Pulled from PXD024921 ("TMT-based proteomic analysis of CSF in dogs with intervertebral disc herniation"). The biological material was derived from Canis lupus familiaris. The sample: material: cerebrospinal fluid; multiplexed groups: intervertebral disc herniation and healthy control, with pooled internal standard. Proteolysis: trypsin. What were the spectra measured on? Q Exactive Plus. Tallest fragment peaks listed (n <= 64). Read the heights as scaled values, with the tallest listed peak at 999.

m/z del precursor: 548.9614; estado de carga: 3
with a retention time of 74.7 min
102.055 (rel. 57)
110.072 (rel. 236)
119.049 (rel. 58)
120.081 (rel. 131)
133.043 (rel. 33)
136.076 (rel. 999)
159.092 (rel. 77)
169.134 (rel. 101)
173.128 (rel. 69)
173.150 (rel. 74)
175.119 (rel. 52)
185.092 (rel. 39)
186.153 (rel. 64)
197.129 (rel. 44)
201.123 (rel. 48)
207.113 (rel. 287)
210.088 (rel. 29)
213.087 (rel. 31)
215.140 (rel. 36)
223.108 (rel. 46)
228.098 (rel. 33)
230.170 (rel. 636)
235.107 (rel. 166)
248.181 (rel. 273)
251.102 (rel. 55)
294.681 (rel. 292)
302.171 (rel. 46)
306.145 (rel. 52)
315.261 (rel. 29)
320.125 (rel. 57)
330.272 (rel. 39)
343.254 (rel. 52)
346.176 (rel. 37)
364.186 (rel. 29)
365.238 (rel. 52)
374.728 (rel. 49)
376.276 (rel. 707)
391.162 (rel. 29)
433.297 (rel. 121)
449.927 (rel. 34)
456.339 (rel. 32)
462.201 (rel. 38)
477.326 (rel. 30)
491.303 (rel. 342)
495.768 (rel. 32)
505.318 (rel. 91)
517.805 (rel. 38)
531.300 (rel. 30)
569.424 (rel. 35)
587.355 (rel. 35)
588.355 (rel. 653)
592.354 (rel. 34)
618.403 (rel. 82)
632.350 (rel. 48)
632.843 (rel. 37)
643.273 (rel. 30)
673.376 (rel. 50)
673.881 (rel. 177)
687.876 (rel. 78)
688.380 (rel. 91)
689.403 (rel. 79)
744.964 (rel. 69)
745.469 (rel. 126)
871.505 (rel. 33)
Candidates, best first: {"YAASSYLSLTPDK[+229.1629]": "99%"}
Chemical formula: C72[13C]4H118N15[15N]O24 | Calculated mass: 1643.8609 Da | Neutral mass: 1643.862 Da | Residues whose order the peaks leave open: Y1-A2, S4-Y6, L7-L9
Annotation:
376.276,y1
491.303,y2
588.355,y3
294.681,y3++
689.403,y4
235.107,b2
306.145,b3
643.273,b6
871.505,y6-H2O
462.201,b5-H2O
207.113,a2
173.128,int. LS-CO
185.092,int. PD-CO
197.129,int. LT-H2O
201.123,int. LS
213.087,int. PD
215.140,int. LT
223.108,int. SY-CO
251.102,int. SY
302.171,int. SLT
346.176,int. SYL-H2O
364.186,int. SYL
136.076,imm. Y
230.170,whole tag